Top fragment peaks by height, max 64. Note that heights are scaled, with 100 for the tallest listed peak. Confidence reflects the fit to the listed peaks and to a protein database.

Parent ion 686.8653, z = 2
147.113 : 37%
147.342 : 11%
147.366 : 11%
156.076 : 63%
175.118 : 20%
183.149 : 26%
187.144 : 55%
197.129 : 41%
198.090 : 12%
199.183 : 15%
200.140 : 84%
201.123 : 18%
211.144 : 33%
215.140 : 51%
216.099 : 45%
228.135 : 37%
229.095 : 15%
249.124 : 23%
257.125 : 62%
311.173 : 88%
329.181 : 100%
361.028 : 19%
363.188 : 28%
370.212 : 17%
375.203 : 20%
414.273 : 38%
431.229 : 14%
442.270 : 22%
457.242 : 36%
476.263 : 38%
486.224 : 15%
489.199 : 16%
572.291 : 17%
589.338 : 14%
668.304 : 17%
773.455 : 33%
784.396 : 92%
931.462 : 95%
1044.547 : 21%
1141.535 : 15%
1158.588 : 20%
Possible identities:
1. ITNLFVNNSLTH (0.99)
Elemental formula: C61H97N17O19
Theoretical neutral mass: 1371.7147 Da
Precursor error: +1.0 ppm
Backbone bonds with an ion: 8 of 11
Observed mass: 1371.716 Da
Termini: one end was not made by the enzyme
Explained peaks:
y_1 +H 156.076
y_2 +T 257.125
y_3 +L 370.212
y_4 +S 457.242
y_7 +VNN 784.396
y_8 +F 931.462
y_9 +L 1044.547
y_10 +N 1158.588
b_2 +IT 215.140
b_3 +N 329.181
b_4 +L 442.270
b_5 +F 589.338
y_6-NH3 668.304
b_2-H2O 197.129
b_3-H2O 311.173
a_2 187.144
a_4 414.273
NL-CO internal 200.140
SL internal 201.123
TN internal 216.099
NL internal 228.135
NN internal 229.095
NLF internal 375.203

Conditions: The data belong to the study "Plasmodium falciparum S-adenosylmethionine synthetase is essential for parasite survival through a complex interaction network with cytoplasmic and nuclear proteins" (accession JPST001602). Recorded for this sample: organism: Plasmodium falciparum; strain: NF54; extract: streptavidin pull-down of biotinylated proteins; method: nanoLC-MS/MS Orbitrap Exploris 480 DDA positive mode. The proteins had been digested by trypsin. MS/MS fragmentation: HCD.